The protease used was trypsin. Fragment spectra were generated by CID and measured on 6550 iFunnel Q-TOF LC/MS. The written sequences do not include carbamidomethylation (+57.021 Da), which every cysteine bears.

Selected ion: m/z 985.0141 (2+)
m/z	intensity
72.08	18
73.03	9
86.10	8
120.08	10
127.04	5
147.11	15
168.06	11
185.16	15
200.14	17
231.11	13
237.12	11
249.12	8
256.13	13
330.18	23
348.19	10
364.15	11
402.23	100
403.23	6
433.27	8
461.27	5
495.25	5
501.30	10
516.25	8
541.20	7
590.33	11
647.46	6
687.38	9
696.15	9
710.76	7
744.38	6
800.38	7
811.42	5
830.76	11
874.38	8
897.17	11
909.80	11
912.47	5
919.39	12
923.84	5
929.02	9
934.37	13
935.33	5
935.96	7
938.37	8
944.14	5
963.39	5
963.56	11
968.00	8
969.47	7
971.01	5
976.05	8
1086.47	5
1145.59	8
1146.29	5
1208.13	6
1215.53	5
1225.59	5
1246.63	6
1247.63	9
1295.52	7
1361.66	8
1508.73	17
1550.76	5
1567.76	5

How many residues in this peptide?
Number of residues: 18.

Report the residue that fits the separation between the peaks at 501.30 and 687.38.
The match is tryptophan (W): gap 186.08, residue mass 186.08.

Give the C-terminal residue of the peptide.
Lysine, symbol K.

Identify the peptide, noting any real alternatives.
FTVIFDTGSSNLWVPSAK, near certain

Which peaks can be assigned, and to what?
y1: 147.11
y4: 402.23
y5: 501.30
y6: 687.38
y11: 1145.59
y12: 1246.63
y13: 1361.66
y14: 1508.73
y15++: 811.42
b2: 249.12
b3: 348.19
b4: 461.27
b14: 1567.76
y2-H2O: 200.14
b2-H2O: 231.11
b3-H2O: 330.18
b5-H2O: 590.33
b14-NH3: 1550.76
a4: 433.27
int(PSA): 256.13
int(FDT): 364.15
V immonium: 72.08
L/I immonium: 86.10
F immonium: 120.08

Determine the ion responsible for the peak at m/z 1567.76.
You are looking at b14 at m/z 1567.76, which corresponds to the first 14 residues (FTVIFDTGSSNLWV), charge 1+.

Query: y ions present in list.
y1, y4, y5, y6, y11, y12, y13, y14 and y15.

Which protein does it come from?
Aspartic proteinase (L484_008067, W9RRG4, Morus notabilis), residues 103 to 120.

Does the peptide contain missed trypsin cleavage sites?
It has none.